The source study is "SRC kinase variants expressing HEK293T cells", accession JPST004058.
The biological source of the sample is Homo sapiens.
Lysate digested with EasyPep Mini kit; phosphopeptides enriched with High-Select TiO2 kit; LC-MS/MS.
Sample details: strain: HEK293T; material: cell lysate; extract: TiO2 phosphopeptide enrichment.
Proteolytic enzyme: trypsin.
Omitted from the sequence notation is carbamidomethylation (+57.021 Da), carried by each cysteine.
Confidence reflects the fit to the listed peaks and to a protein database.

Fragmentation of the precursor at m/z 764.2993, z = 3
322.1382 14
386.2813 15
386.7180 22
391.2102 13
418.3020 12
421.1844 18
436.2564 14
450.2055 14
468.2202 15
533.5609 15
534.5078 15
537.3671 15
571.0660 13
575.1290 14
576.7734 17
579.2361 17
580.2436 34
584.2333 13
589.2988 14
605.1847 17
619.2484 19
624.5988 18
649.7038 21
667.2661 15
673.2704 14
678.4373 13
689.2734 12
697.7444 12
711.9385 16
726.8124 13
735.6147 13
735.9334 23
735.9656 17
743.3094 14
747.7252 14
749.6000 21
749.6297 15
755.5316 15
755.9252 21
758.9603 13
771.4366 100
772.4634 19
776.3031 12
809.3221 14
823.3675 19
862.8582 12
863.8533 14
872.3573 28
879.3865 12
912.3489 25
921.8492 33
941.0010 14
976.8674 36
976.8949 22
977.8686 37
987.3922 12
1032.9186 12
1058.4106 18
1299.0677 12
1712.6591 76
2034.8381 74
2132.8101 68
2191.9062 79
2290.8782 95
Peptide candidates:
* SAYQEY[Phospho]DSDS[Phospho]DVPEELKR	toss-up
* SAYQEYDS[Phospho]DS[Phospho]DVPEELKR	long shot
* SAYQEY[Phospho]DS[Phospho]DSDVPEELKR	long shot
Too few site-determining ions to place the modification firmly.
Taxon: Homo sapiens | Neutral mass: 2289.876 Da
Matched peaks (top candidate): 771.44 [y6], 576.77 [y9^2], 1712.66 [y13], 2132.81 [y16], 322.14 [b3], 450.21 [b4], 579.24 [b5], 726.81 [y12-NH3^2], 872.36 [y14-H3PO4^2], 912.35 [y14-H2O^2], 976.87 [y15-NH3^2], 2034.84 [y16-H3PO4], 1058.41 [y16-NH3^2], 2290.88 [precursor]